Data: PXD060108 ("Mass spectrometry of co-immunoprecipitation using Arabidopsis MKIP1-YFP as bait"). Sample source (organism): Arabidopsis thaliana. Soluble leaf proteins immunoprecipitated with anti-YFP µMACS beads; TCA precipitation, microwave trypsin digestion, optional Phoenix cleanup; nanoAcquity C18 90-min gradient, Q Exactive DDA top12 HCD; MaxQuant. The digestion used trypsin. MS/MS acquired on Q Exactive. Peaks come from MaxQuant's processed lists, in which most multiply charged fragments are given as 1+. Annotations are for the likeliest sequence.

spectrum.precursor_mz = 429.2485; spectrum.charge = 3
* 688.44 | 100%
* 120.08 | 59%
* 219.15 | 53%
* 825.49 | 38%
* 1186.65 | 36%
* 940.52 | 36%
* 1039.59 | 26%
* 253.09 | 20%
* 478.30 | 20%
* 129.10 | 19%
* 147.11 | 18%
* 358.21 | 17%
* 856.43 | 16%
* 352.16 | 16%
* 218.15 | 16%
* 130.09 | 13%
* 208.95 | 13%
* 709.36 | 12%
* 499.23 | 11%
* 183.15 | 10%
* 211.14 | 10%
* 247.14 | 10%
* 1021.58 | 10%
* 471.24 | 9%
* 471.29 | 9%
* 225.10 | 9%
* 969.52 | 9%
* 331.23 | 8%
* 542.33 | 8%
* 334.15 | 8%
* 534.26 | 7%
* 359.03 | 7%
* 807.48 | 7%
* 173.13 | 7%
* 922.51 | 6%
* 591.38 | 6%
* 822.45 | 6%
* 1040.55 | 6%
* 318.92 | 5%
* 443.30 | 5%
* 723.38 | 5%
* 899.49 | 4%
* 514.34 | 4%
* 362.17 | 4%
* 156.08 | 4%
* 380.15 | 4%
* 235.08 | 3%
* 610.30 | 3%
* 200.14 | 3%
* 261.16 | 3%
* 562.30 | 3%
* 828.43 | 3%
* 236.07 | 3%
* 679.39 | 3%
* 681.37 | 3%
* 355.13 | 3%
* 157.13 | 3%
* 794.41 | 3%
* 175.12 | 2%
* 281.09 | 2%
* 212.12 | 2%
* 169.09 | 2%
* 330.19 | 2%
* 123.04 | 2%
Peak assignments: 147.11 = y1 | 218.15 = y2 | 331.23 = y3 | 478.30 = y4 | 591.38 = y5 | 688.44 = y6 | 825.49 = y7 | 940.52 = y8 | 1039.59 = y9 | 1186.65 = y10 | 247.14 = b2 | 129.10 = y1-H2O | 130.09 = y1-NH3 | 200.14 = y2-H2O | 922.51 = y8-H2O | 1021.58 = y9-H2O | 219.15 = a2 | 183.15 = int PI-CO | 211.14 = int PI | 225.10 = int DH-CO | 253.09 = int DH | 261.16 = int IF | 352.16 = int VDH | 358.21 = int PIF | 362.17 = int FVD | 471.29 = int PIFL | 499.23 = int FVDH | 542.33 = int PIFLA | 120.08 = Imm-F
Sequence: VFVDHPIFLAK (0.99)
Chemical formula: C64H96N14O14 | Calculated monoisotopic mass: 1284.7230 Da | Mass error: +0.5 ppm | Bonds covered: 10 of 10 | Stretches of unproven order: none